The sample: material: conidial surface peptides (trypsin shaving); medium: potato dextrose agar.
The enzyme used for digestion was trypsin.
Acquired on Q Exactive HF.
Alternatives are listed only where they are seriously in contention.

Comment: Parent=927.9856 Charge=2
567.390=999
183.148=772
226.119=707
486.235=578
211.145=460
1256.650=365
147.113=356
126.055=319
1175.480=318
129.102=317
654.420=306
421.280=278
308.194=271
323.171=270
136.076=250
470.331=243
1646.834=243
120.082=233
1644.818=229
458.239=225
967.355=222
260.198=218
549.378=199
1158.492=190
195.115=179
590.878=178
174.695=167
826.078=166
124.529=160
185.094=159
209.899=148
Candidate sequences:
* IPPQYPDNFESPPLIK (confidence 99%)
Chemical formula: C88H131N19O25
Calculated monoisotopic mass: 1853.9564 Da
Precursor mass error: +0.2 ppm
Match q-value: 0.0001
Precursor neutral mass: 1853.957 Da
Residues the ladder does not order: I1-P2, Q4-Y5, P6-E10, P13-L14
Fragment ions: {"567.390": "y5+", "183.148": "a2+", "226.119": "PQ internal", "486.235": "PPQY internal", "211.145": "b2+", "1256.650": "y11+", "147.113": "y1+", "129.102": "y1-H2O+", "654.420": "y6+", "421.280": "PPLI internal", "308.194": "b3+", "323.171": "PPQ internal", "136.076": "immonium Y", "470.331": "y4+", "120.082": "immonium F", "1644.818": "y14+", "260.198": "y2+", "185.094": "SP internal"}